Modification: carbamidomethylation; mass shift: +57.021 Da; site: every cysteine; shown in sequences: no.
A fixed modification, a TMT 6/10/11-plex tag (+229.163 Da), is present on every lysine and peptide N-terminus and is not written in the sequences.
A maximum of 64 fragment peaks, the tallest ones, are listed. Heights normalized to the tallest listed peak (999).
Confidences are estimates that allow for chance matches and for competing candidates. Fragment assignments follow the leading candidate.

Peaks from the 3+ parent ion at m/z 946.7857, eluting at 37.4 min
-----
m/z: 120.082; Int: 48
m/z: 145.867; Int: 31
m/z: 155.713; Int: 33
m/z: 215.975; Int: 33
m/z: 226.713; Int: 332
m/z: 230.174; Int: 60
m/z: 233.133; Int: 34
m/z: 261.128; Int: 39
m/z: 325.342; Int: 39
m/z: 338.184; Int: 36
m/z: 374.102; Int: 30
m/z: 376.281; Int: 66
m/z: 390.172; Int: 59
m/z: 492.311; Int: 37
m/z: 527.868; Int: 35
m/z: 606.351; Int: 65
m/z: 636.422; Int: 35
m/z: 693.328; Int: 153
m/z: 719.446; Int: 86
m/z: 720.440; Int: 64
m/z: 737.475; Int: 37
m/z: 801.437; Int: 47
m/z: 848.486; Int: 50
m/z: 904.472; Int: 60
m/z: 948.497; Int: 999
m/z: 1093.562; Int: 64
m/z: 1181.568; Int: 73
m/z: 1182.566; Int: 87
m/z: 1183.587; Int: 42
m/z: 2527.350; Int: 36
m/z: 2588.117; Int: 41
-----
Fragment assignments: 338.184 (y2 +YR); 693.328 (y5 +PEE); 1181.568 (y9); 492.311 (b2 +YV); 606.351 (b4 +GG); 719.446 (b5 +I); 848.486 (b6 +E); 120.082 (immonium F); 230.174 (intact tag); 720.440 (b5 isotope); 1182.566 (y9 isotope); 1183.587 (y9 2nd isotope)
Match: YVGGIEEDM(+15.99)VDGFPYEVPEEYR
Certainty: probable
Chemical formula: C125[13C]4H185N26[15N]O43S
Calculated mass: 2837.2945 Da
Error: +14.4 ppm
Intensity explained: 28%
Bond coverage: 7 of 21
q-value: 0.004
Observed mass: 2837.335 Da
Residues whose order the peaks leave open: Y1-V2, E7-F13, P14-V17, P18-E20, Y21-R22

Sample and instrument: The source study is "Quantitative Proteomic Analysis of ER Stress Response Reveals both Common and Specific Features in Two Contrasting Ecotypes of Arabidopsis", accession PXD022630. The material is from Arabidopsis thaliana. Sample conditions: material: whole seedlings. Digestion protease: trypsin. Mass spectrometer: Q Exactive. Fragmentation method: HCD.